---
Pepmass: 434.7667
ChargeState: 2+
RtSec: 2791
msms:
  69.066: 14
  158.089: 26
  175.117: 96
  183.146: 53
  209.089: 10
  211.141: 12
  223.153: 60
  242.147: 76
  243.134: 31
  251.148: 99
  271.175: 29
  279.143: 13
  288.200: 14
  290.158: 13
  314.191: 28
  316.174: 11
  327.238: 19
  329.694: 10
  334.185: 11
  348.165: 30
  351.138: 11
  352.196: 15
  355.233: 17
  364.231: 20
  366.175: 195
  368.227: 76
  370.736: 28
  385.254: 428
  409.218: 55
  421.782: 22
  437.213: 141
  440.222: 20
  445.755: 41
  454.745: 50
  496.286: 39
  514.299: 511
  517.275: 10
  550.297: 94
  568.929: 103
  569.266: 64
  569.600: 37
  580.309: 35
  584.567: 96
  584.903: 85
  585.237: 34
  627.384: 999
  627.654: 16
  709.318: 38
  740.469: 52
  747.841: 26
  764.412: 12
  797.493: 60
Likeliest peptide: AGIIEPIR (99%)
Molecular formula: C39H69N11O11
Theoretical neutral mass: 867.5178 Da
Intensity explained: 61%
Stretches of unproven order: none
Fragment annotation:
y5	627.38
y4	514.30
y3	385.25
y1	175.12
b3	242.15
y3-NH3	368.23
y7	797.49
y6	740.47
y4-H2O	496.29
internal IE	243.13
y2-NH3	271.18
y5++	314.19
y6++	370.74
a4	327.24
b4	355.23
y2	288.20

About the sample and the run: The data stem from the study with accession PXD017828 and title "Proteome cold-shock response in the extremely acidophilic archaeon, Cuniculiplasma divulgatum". The sample derives from Cuniculiplasma divulgatum. Recorded for this sample: strain: S5 (JCM 30642T); material: cells; medium: modified DSMZ medium 88. Proteolysis: trypsin.